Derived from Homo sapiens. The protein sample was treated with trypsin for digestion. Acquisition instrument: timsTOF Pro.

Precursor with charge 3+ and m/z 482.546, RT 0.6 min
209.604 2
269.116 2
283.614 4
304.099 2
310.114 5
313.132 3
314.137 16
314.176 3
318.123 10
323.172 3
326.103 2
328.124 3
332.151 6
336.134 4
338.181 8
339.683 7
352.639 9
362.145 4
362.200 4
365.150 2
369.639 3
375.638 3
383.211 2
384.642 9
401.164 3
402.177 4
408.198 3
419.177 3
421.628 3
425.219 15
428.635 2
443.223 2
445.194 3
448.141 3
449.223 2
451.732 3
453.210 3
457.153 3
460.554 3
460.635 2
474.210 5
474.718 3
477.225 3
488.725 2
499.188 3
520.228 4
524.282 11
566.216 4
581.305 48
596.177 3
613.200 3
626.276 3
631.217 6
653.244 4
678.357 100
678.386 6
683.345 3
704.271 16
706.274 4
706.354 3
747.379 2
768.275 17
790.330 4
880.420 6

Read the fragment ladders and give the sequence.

At charge 3+, a precursor m/z of 482.546 gives a neutral mass of 1444.616 Da.

y ladder (C-terminus first), start = water + proton (19.018):
y2 338.181: +319.163 = a gap (could be R + Y, in either order)
y3 425.219: +87.038 = S
y4 524.282: +99.063 = V
y5 581.305: +57.023 = G
y6 678.357: +97.052 = P
y8 880.420: +202.063 = a gap (could be A + M, or D + S, in either order)
Difference between MH+ and the last y ion: 565.20 = unidentified residues

The b ions, taken from the N-terminus, build up from a proton (1.007):
b(n) 332.151: +331.144 = unidentified residues
b(n) 419.177: +87.026 = S
b(n) 566.216: +147.039 = M(+15.99)
b(n) 653.244: +87.028 = S
b(n) 768.275: +115.031 = D

Combined: [331.144]SM(ox)SDPGVS[319.163]. These steps give only the mass of each gap.

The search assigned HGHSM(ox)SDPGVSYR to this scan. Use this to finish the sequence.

Gap 331.144 -> HGH (331.139)
Gap 319.163 -> YR (319.164)
Whole peptide: calculated 1444.615 Da, measured 1444.616.

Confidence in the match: confident, 99%
Assignments:
- 283.614: b5++
- 314.137: b3-H2O
- 318.123: b6-H2O++
- 332.151: b3
- 338.181: y2
- 339.683: y6++
- 375.638: b7-H2O++
- 384.642: b7++
- 401.164: b4-H2O
- 419.177: b4
- 425.219: y3
- 524.282: y4
- 566.216: b5
- 581.305: y5
- 626.276: y11++
- 653.244: b6
- 678.357: y6
- 768.275: b7
- 880.420: y8